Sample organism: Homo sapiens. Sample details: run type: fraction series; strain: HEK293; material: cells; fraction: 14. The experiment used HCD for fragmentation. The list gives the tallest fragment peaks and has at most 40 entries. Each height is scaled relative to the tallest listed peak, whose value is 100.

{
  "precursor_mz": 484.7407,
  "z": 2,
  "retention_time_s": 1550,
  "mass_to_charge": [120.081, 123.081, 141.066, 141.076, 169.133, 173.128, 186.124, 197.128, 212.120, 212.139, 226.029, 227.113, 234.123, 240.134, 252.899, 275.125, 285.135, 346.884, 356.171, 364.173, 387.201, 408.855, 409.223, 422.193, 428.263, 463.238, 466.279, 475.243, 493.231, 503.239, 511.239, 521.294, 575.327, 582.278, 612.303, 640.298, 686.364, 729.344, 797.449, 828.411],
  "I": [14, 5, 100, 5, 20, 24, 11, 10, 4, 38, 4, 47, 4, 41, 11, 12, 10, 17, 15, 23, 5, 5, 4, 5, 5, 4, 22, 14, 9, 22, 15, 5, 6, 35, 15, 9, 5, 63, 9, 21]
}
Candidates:
1. [+43.0058]-PVFAFHHA (99%)
Calculated mass: 967.4664 Da
Precursor error: +0.4 ppm
Explained intensity: 68%
Cleavages seen: 6 of 7
Species: Homo sapiens
Precursor neutral mass: 967.467 Da
Fragment assignments: 120.081: Imm-F, 141.066: b1, 212.139: a2, 227.113: y2, 240.134: b2, 275.125: int HH, 285.135: int FH, 356.171: int AFH, 364.173: y3, 387.201: b3, 422.193: int FHH, 493.231: y4-H2O, 503.239: int FAFH, 511.239: y4, 582.278: y5, 729.344: y6, 828.411: y7